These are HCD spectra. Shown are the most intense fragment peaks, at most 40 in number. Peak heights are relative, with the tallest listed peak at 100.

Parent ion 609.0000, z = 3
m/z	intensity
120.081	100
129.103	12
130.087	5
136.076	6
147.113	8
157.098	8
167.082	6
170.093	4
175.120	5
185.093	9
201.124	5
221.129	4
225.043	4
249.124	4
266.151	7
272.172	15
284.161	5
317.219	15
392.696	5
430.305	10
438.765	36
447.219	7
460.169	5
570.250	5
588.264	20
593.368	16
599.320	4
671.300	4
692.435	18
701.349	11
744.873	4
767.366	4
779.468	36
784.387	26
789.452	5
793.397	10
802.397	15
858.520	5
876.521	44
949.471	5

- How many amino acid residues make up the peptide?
  Length: 16 residues.

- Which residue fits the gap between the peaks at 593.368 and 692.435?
  Subtraction gives 99.067, which matches the residue mass of valine (V) (99.068).

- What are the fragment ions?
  {"y1 +K": 147.11, "y3 +GL": 317.22, "y4 +I": 430.31, "y5 +Y": 593.37, "y6 +V": 692.44, "y7 +S": 779.47, "y8 +P": 876.52, "y8++": 438.77, "b5": 588.26, "b6 +I": 701.35, "b7 +T": 802.40, "b8 +F": 949.47, "y1-H2O": 129.10, "y1-NH3": 130.09, "y8-H2O": 858.52, "b5-H2O": 570.25, "b7-H2O": 784.39, "b7-H2O++": 392.70, "int. PS-CO": 157.10, "int. PS-H2O": 167.08, "int. PS": 185.09, "int. TF-CO": 221.13, "int. TF": 249.12, "int. PSV-H2O": 266.15, "int. PSV": 284.16, "int. NTED": 460.17, "imm(F)": 120.08, "imm(Y)": 136.08}

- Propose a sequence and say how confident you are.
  {"KNTEDITFPSVYIGLK": "very strong, 99%"}

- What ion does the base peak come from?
  What appears at m/z 120.081 is imm(F), namely the immonium ion of phenylalanine.

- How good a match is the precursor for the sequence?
  Calc. m/z 608.9962, error +6.2 ppm.